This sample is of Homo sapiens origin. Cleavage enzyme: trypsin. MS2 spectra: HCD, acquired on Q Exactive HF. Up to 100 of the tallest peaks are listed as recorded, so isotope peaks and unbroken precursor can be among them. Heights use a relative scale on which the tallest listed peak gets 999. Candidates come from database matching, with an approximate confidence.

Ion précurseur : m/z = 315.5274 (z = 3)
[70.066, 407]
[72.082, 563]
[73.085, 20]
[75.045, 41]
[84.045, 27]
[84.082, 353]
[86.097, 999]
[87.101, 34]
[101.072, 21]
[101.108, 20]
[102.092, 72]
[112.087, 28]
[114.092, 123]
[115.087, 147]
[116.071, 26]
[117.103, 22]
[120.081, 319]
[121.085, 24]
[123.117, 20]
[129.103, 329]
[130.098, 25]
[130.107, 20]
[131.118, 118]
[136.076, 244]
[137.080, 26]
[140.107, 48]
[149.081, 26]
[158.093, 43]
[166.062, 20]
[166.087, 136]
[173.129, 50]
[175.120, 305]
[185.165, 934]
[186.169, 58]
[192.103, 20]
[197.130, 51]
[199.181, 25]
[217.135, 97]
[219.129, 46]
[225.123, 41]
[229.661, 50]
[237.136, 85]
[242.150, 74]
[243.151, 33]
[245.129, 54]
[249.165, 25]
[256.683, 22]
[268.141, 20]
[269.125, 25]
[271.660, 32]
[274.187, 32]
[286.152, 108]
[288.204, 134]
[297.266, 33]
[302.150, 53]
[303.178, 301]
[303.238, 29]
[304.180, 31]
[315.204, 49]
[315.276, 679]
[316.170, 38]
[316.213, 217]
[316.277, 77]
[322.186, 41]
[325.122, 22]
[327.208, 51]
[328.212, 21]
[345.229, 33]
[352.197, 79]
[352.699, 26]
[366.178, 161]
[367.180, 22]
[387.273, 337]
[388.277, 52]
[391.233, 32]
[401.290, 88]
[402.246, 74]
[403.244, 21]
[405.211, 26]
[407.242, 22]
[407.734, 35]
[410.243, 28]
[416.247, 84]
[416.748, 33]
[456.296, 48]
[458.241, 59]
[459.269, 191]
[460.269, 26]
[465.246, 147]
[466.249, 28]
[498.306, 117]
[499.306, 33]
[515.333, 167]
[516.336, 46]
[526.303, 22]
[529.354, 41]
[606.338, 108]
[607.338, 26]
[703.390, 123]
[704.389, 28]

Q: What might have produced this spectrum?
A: LKPFGVQR (confidence 0.99)

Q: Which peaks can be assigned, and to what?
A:
70.066,imm P
72.082,imm V
73.085,imm V isotope
84.045,imm Q-NH3
84.082,imm K-NH3
86.097,imm L/I
87.101,imm L/I isotope
101.072,imm Q
101.108,imm K
112.087,imm R-NH3
120.081,imm F
121.085,imm F isotope
158.093,y1-NH3
175.120,y1
217.135,int(PF-CO)
245.129,int(PF)
286.152,y2-NH3
302.150,int(PFG)
303.178,y2
304.180,y2 isotope
352.197,y6²⁺
352.699,y6²⁺ isotope
402.246,y3
407.734,y7-NH3²⁺
416.247,y7²⁺
416.748,y7²⁺ isotope
459.269,y4
460.269,y4 isotope
526.303,b5-NH3
606.338,y5
607.338,y5 isotope
703.390,y6
704.389,y6 isotope

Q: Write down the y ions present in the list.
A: y1, y2, y3, y4, y5, y6 and y7.

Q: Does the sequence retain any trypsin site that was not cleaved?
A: Missed sites: 0.